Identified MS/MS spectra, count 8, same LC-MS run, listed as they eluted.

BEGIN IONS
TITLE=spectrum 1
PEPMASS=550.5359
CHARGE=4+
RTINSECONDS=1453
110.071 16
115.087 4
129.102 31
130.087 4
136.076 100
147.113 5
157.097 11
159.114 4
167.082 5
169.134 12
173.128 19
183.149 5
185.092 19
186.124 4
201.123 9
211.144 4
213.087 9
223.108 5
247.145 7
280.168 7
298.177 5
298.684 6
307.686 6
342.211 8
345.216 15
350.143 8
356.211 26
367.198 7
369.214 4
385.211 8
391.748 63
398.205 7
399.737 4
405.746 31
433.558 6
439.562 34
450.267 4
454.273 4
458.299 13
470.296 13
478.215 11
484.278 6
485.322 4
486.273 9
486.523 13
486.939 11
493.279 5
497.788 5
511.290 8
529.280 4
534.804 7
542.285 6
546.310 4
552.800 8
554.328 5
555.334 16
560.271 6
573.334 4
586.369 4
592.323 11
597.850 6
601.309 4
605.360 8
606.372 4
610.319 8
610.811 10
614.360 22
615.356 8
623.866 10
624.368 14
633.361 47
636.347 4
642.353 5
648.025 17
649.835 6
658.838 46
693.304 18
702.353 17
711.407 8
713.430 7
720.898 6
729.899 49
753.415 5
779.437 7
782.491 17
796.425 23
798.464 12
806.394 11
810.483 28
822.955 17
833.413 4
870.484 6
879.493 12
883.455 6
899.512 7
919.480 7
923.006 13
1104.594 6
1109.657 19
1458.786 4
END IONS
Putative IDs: {"KVELYYSPDGKLLSQKTDD": "very strong"}
Chemical formula: C98H155N23O34
Theoretical neutral mass: 2198.1107 Da
Cleavages seen: 10 of 18
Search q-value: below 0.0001
Organism: Akkermansia muciniphila
What each peak is: 136.076 is imm. Y, 211.144 is b(2)-NH3+, 398.205 is int(PDGK), 439.562 is y(12)+++, 470.296 is b(4)+, 478.215 is y(4)+, 511.290 is int(PDGKL), 552.800 is y(10)++, 601.309 is y(11)-H2O++, 610.319 is y(11)++, 615.356 is b(5)-H2O+, 624.368 is int(PDGKLL), 633.361 is b(5)+, 649.835 is y(12)-H2O++, 658.838 is y(12)++, 693.304 is y(6)+, 702.353 is y(13)++, 796.425 is b(6)+, 806.394 is y(7)+, 883.455 is b(7)+, 919.480 is y(8)+, 1104.594 is y(10)+
Another precursor seems to contribute: SIRKEPVPSLSVPDHPLTPKDLPTK/5 at m/z 551.12, with 147.113 is y(1)+, 201.123 is b(2)+, 345.216 is y(3)+, 458.299 is y(4)+, 485.322 is b(4)+, 614.360 is b(5)+, 810.483 is b(7)+, 1109.657 is y(10)+

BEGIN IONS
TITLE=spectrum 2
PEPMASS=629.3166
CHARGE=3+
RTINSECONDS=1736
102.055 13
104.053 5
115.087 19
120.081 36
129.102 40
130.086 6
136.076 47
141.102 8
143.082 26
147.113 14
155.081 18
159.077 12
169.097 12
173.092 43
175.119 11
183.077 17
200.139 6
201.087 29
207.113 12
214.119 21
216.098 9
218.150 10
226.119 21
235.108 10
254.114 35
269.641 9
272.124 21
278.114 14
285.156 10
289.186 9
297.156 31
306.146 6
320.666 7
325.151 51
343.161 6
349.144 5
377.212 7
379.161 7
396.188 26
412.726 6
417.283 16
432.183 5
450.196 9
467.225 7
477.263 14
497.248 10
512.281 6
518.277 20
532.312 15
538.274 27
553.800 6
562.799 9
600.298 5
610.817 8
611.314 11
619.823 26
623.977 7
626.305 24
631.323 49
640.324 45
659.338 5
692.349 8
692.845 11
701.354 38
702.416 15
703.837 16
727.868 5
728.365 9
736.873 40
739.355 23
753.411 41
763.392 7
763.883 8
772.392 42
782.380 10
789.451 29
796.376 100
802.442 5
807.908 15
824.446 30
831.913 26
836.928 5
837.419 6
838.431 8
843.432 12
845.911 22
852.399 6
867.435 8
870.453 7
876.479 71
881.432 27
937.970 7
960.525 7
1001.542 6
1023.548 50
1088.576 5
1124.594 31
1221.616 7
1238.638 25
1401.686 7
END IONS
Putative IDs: {"EAAAAAYNTFSSAVDKAAK": "very strong"}
Chemical formula: C82H128N22O29
Theoretical neutral mass: 1884.9218 Da
Cleavages seen: 16 of 18
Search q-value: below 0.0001
Organism: Akkermansia muciniphila
What each peak is: 102.055 is a(1)+, 115.087 is int(AA-CO), 120.081 is imm. F, 129.102 is y(1)-H2O+, 130.086 is y(1)-NH3+, 136.076 is imm. Y, 143.082 is int(AA), 147.113 is y(1)+, 159.077 is int(SA), 173.092 is a(2)+, 183.077 is b(2)-H2O+, 200.139 is y(2)-H2O+, 201.087 is b(2)+, 207.113 is int(AY-CO), 214.119 is int(AAA), 216.098 is int(NT), 218.150 is y(2)+, 235.108 is int(AY), 254.114 is b(3)-H2O+, 272.124 is b(3)+, 278.114 is int(YN), 285.156 is int(AAAA), 289.186 is y(3)+, 306.146 is int(AAY), 325.151 is b(4)-H2O+, 343.161 is b(4)+, 379.161 is int(YNT), 396.188 is b(5)-H2O+, 417.283 is y(4)+, 450.196 is int(AYNT), 467.225 is b(6)-H2O+, 512.281 is y(10)++, 532.312 is y(5)+, 553.800 is y(11)-H2O++, 562.799 is y(11)++, 610.817 is y(12)-H2O++, 611.314 is y(12)-NH3++, 619.823 is y(12)++, 692.349 is y(13)-H2O++, 692.845 is y(13)-NH3++, 701.354 is y(13)++, 702.416 is y(7)+, 727.868 is y(14)-H2O++, 728.365 is y(14)-NH3++, 736.873 is y(14)++, 763.392 is y(15)-H2O++, 763.883 is y(15)-NH3++, 772.392 is y(15)++, 789.451 is y(8)+, 807.908 is y(16)++, 843.432 is y(17)++, 876.479 is y(9)+, 1023.548 is y(10)+, 1124.594 is y(11)+, 1221.616 is y(12)-NH3+, 1238.638 is y(12)+

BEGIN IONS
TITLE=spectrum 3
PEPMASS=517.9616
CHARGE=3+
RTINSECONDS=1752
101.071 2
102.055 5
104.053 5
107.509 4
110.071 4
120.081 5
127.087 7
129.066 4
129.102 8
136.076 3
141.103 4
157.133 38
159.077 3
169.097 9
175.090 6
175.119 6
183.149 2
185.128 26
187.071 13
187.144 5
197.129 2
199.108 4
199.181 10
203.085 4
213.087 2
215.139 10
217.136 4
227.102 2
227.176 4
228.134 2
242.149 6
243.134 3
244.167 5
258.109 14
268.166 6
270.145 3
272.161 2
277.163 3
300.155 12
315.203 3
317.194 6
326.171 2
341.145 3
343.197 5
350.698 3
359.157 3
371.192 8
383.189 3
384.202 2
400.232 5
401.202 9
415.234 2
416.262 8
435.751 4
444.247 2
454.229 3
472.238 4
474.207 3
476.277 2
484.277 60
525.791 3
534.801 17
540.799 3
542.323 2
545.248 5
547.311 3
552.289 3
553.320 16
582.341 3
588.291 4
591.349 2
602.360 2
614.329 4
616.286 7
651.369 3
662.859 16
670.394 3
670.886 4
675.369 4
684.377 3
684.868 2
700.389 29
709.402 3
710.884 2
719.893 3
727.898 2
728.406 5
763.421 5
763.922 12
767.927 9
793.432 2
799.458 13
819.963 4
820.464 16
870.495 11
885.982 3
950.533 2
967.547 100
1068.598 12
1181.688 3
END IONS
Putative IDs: {"IAGELTPAVFHVAAR": "very strong"}
Chemical formula: C71H114N20O19
Theoretical neutral mass: 1550.8569 Da
Cleavages seen: 13 of 14
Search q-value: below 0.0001
Organism: Akkermansia muciniphila
What each peak is: 101.071 is int(AG-CO), 102.055 is imm. E, 110.071 is imm. H, 120.081 is imm. F, 129.066 is int(AG), 141.103 is int(PA-CO), 157.133 is a(2)+, 159.077 is int(GE-CO), 169.097 is int(PA), 175.119 is y(1)+, 185.128 is b(2)+, 187.071 is int(GE), 187.144 is int(LT-CO), 197.129 is int(LT-H2O), 199.108 is int(TP), 215.139 is int(LT), 242.149 is b(3)+, 243.134 is int(EL), 258.109 is int(AGE), 268.166 is int(PAV), 270.145 is int(TPA), 277.163 is y(5)++, 300.155 is int(GEL), 317.194 is y(3)+, 343.197 is a(4)+, 350.698 is y(6)++, 371.192 is b(4)+, 384.202 is int(VFH), 400.232 is y(7)++, 401.202 is int(GELT), 415.234 is int(PAVF), 416.262 is y(4)+, 435.751 is y(8)++, 484.277 is b(5)+, 525.791 is y(10)-H2O++, 534.801 is y(10)++, 552.289 is int(PAVFH), 553.320 is y(5)+, 582.341 is y(11)-H2O++, 591.349 is y(11)++, 675.369 is y(13)-H2O++, 684.377 is y(13)++, 700.389 is y(6)+, 710.884 is y(14)-H2O++, 719.893 is y(14)++, 799.458 is y(7)+, 870.495 is y(8)+, 967.547 is y(9)+, 1068.598 is y(10)+, 1181.688 is y(11)+

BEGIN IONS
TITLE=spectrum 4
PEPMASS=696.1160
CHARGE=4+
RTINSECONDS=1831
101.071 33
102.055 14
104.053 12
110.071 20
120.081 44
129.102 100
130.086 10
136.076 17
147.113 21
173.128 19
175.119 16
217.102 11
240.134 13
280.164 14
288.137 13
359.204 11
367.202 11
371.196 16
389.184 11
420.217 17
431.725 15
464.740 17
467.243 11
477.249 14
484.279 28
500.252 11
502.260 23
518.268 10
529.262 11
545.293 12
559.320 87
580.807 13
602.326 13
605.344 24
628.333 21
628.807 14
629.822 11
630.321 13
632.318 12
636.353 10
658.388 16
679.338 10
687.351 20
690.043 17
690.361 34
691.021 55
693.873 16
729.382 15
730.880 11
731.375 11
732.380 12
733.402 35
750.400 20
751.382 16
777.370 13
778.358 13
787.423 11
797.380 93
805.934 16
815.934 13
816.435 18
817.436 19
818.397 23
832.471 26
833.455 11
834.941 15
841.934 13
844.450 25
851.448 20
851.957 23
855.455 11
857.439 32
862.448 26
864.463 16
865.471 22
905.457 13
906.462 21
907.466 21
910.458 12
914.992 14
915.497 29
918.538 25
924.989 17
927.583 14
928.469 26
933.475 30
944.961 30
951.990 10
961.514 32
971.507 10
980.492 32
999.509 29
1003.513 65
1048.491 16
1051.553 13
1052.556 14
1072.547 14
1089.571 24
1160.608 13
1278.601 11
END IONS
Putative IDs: {"ARLTYQEAFAMLKGNDKGEVPSTVR": "very strong"}
Chemical formula: C121H197N35O38S
Theoretical neutral mass: 2780.4279 Da
Cleavages seen: 16 of 24
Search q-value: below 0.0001
Organism: Akkermansia muciniphila
What each peak is: 101.071 is imm. Q, 102.055 is imm. E, 104.053 is imm. M, 120.081 is imm. F, 136.076 is imm. Y, 175.119 is y(1)+, 280.164 is y(5)++, 367.202 is b(6)++, 420.217 is y(12)+++, 431.725 is b(7)++, 467.243 is b(8)++, 559.320 is y(5)+, 605.344 is b(5)+, 629.822 is y(12)++, 630.321 is y(12)++ M+1, 658.388 is y(6)+, 693.873 is y(13)++, 733.402 is b(6)+, 750.400 is y(14)++, 787.423 is y(7)+, 815.934 is y(15)++, 816.435 is y(15)++ M+1, 844.450 is y(8)+, 851.448 is y(16)++, 851.957 is y(16)++ M+1, 862.448 is b(7)+, 905.457 is b(16)++, 924.989 is y(17)++, 933.475 is b(8)+, 951.990 is y(18)-NH3++, 1160.608 is b(21)++
Another precursor seems to contribute: KGDIDVTQAAQEVQKAMQK/3 at m/z 696.70, with 147.113 is y(1)+, 477.249 is y(4)+, 529.262 is b(5)+, 628.333 is b(6)+, 729.382 is b(7)+, 832.471 is y(7)+, 857.439 is b(8)+, 928.469 is b(9)+, 961.514 is y(8)+, 999.509 is b(10)+, 1089.571 is y(9)+

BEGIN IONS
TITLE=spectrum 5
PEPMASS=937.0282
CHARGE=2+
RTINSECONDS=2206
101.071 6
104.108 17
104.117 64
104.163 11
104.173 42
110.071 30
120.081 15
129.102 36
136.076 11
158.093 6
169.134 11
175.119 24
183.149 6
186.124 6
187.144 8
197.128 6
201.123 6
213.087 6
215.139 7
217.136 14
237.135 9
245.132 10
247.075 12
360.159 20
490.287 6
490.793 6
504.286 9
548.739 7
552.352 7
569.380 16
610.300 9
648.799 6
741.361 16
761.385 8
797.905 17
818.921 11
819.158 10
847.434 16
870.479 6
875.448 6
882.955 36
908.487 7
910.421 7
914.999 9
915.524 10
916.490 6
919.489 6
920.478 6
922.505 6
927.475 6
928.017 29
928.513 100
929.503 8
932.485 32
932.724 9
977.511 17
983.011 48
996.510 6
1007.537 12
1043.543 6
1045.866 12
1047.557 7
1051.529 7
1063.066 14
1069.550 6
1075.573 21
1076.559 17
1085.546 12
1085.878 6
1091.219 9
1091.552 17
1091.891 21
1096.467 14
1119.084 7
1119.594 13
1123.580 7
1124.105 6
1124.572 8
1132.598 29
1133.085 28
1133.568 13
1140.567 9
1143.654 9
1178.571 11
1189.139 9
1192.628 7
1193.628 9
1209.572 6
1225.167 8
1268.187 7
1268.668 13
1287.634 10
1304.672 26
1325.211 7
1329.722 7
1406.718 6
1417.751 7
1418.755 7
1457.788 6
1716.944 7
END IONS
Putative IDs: {"RLSVLPGVTGYWQIAGR": "very strong"}
Chemical formula: C86H137N25O22
Theoretical neutral mass: 1872.0370 Da
Cleavages seen: 9 of 16
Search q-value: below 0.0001
Organism: Akkermansia muciniphila
What each peak is: 101.071 is imm. Q, 136.076 is imm. Y, 158.093 is y(1)-NH3+, 175.119 is y(1)+, 490.793 is b(10)++, 552.352 is b(5)-NH3+, 569.380 is b(5)+, 928.017 is prec-H2O++, 928.513 is prec-NH3++, 1051.529 is y(9)+, 1132.598 is y(10)-H2O+, 1133.568 is y(10)-NH3+, 1143.654 is b(11)+, 1287.634 is y(12)-NH3+, 1304.672 is y(12)+, 1329.722 is b(12)+, 1417.751 is y(13)+, 1418.755 is y(13)+ M+1, 1457.788 is b(13)+, 1716.944 is y(16)+

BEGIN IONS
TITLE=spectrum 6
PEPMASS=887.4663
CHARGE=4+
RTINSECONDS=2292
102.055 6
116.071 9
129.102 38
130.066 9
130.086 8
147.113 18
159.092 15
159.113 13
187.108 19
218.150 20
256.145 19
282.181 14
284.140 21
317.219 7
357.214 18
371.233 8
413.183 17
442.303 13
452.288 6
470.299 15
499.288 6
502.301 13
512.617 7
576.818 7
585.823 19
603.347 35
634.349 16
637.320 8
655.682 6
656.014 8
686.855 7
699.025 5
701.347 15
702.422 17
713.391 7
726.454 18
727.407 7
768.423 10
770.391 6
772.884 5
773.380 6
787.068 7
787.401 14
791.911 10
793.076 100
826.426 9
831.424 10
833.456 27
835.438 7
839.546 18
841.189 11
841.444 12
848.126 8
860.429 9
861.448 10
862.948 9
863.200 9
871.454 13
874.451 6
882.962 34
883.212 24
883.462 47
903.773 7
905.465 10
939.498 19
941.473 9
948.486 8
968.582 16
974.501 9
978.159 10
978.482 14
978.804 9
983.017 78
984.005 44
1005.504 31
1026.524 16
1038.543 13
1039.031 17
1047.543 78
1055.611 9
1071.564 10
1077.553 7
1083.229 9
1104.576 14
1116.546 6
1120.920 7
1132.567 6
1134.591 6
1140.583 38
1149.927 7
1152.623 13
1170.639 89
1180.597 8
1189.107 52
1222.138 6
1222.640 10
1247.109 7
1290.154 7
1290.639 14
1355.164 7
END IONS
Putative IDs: {"VSLGIKQLESDPWESINDRFKVGDMVTGQVAK": "very strong"}
Chemical formula: C156H252N42O50S
Theoretical neutral mass: 3545.8188 Da
Cleavages seen: 26 of 31
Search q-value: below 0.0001
Organism: Akkermansia muciniphila
What each peak is: 102.055 is imm. E, 129.102 is y(1)-H2O+, 130.086 is y(1)-NH3+, 147.113 is y(1)+, 159.092 is imm. W, 159.113 is y(3)++, 187.108 is b(2)+, 218.150 is y(2)+, 256.145 is int(PW-CO), 282.181 is b(3)-H2O+, 284.140 is int(PW), 317.219 is y(3)+, 357.214 is b(4)+, 371.233 is int(SLGI), 413.183 is int(PWE), 442.303 is a(5)+, 452.288 is b(5)-H2O+, 470.299 is b(5)+, 499.288 is int(KQLE), 502.301 is y(5)+, 512.617 is y(14)+++, 576.818 is b(11)-H2O++, 585.823 is b(11)++, 603.347 is y(6)+, 634.349 is b(12)++, 655.682 is y(18)+++, 656.014 is y(18)+++ M+1, 702.422 is y(7)+, 726.454 is b(7)+, 768.423 is y(14)++, 791.911 is b(14)++, 793.076 is y(21)+++, 826.426 is b(15)-H2O++, 831.424 is y(22)+++, 833.456 is y(8)+, 835.438 is b(15)++, 839.546 is b(8)+, 848.126 is b(22)+++, 860.429 is y(23)+++, 874.451 is y(16)-NH3++, 882.962 is y(16)++, 883.212 is prec-NH3++++, 883.462 is b(16)-NH3++, 905.465 is b(24)+++, 939.498 is y(17)++, 948.486 is y(9)+, 968.582 is b(9)+, 974.501 is y(18)-NH3++, 983.017 is y(18)++, 1005.504 is y(10)+, 1026.524 is y(27)+++, 1038.543 is y(19)-H2O++, 1039.031 is y(19)-NH3++, 1047.543 is y(19)++, 1055.611 is b(10)+, 1077.553 is b(29)+++, 1083.229 is y(29)+++, 1104.576 is y(11)+, 1120.920 is y(30)+++, 1140.583 is y(20)++, 1149.927 is y(31)+++, 1152.623 is b(11)-H2O+, 1170.639 is b(11)+, 1180.597 is y(21)-NH3++, 1189.107 is y(21)++, 1222.138 is b(21)++, 1222.640 is b(21)++ M+1, 1290.154 is y(23)++

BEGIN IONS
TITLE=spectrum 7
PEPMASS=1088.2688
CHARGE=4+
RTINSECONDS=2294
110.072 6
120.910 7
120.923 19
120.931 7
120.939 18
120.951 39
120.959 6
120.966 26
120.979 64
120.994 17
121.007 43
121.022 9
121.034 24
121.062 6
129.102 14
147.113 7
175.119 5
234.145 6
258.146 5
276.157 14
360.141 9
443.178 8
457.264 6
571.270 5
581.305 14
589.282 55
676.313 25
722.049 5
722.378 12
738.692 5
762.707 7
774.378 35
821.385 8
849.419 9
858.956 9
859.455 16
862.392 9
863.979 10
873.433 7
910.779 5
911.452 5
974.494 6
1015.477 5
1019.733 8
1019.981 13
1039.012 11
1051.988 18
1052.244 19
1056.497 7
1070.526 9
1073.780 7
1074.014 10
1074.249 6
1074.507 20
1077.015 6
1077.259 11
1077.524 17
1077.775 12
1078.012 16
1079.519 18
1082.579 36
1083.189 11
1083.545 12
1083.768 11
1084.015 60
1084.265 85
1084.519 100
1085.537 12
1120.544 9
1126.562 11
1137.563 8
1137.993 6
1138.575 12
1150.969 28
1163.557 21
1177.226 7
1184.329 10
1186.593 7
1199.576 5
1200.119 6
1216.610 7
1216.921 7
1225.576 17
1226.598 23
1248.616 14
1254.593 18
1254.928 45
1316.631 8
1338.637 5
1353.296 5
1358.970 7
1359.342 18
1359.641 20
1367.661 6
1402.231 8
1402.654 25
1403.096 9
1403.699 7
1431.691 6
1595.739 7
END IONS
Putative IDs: {"RETASFEALRPSSDMVGLEHAFNLATRENEEWSPSEEK": "strong"}
Chemical formula: C186H285N53O66S
Theoretical neutral mass: 4349.0295 Da
Cleavages seen: 16 of 37
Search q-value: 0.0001
Organism: Akkermansia muciniphila
What each peak is: 110.072 is imm. H, 129.102 is y(1)-H2O+, 147.113 is y(1)+, 258.146 is y(2)-H2O+, 276.157 is y(2)+, 443.178 is int(PSEE), 571.270 is y(5)-H2O+, 581.305 is b(10)++, 589.282 is y(5)+, 676.313 is y(6)+, 738.692 is b(20)+++, 774.378 is b(14)++, 821.385 is b(7)+, 849.419 is b(23)+++, 862.392 is y(7)+, 910.779 is b(25)+++, 974.494 is b(18)++, 1039.012 is b(19)++, 1077.524 is b(29)+++, 1083.768 is prec-H2O++++, 1084.015 is prec-NH3++++, 1084.265 is prec-NH3++++ M+1, 1084.519 is prec-NH3++++ M+2, 1120.544 is b(30)+++, 1163.557 is b(31)+++, 1177.226 is y(31)+++, 1216.610 is b(22)++, 1225.576 is b(32)+++, 1254.593 is b(33)+++, 1254.928 is b(33)+++ M+1, 1358.970 is b(36)+++

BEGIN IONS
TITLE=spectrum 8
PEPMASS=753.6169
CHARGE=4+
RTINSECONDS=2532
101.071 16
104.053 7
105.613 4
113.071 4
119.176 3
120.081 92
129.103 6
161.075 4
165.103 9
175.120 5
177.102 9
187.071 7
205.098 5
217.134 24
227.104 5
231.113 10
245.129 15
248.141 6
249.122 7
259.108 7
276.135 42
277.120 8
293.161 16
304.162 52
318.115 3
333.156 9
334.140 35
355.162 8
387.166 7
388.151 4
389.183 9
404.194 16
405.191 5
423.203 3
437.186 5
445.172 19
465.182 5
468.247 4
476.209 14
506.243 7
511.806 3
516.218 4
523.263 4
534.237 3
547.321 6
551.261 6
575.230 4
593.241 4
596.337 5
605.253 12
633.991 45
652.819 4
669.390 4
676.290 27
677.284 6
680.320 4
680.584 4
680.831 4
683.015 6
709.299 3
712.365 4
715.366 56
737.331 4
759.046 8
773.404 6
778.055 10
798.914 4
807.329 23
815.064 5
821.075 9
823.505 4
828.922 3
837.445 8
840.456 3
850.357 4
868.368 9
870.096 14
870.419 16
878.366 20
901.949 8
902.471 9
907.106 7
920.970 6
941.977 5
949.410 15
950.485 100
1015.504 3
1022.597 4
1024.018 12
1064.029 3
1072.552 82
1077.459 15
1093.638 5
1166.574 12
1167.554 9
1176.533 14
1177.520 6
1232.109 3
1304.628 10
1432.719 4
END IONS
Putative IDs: {"AGFQFEGMPFPEQLKKVQAAMAEGDER": "very strong"}
Chemical formula: C133H203N35O41S2
Theoretical neutral mass: 3010.4317 Da
Cleavages seen: 23 of 26
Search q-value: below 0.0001
Organism: Akkermansia muciniphila
What each peak is: 101.071 is a(2)+, 104.053 is imm. M, 120.081 is imm. F, 175.120 is y(1)+, 177.102 is int(GF-CO), 187.071 is int(EG), 205.098 is int(GF), 217.134 is int(PF-CO), 227.104 is int(PE), 245.129 is int(PF), 248.141 is a(3)+, 249.122 is int(FE-CO), 259.108 is int(FE-H2O), 276.135 is b(3)+, 277.120 is int(FE), 304.162 is y(2)+, 318.115 is int(EGM), 333.156 is int(GFQ), 334.140 is int(FEG), 355.162 is int(PEQ), 387.166 is b(4)-NH3+, 404.194 is b(4)+, 423.203 is int(FQF), 465.182 is int(FEGM), 468.247 is int(PEQL), 476.209 is y(4)+, 523.263 is a(5)+, 534.237 is b(5)-NH3+, 551.261 is b(5)+, 596.337 is int(PEQLK), 605.253 is y(5)+, 633.991 is y(17)+++, 652.819 is y(12)++, 676.290 is y(6)+, 683.015 is y(18)+++, 712.365 is int(PFPEQL), 715.366 is y(19)+++, 737.331 is b(7)+, 759.046 is y(20)+++, 773.404 is y(14)++, 778.055 is y(21)+++, 807.329 is y(7)+, 821.075 is y(22)+++, 828.922 is y(15)-NH3++, 837.445 is y(15)++, 850.357 is b(8)-H2O+, 868.368 is b(8)+, 870.096 is y(23)+++, 878.366 is y(8)+, 901.949 is y(16)++, 941.977 is y(17)-NH3++, 949.410 is y(9)+, 950.485 is y(17)++, 1015.504 is y(18)-NH3++, 1024.018 is y(18)++, 1064.029 is y(19)-NH3++, 1072.552 is y(19)++, 1077.459 is y(10)+, 1166.574 is y(21)++, 1176.533 is y(11)+, 1304.628 is y(12)+, 1432.719 is y(13)+

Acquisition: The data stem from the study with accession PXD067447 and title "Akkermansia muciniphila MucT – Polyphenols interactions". The material is from Akkermansia muciniphila ATCC BAA-835. Sample details: strain: MucT (ATCC BAA-835); material: cells; medium: basal medium; treatment: vehicle control; time: 21 h. The protein sample was treated with trypsin for digestion. Setup: Orbitrap Exploris 480, HCD.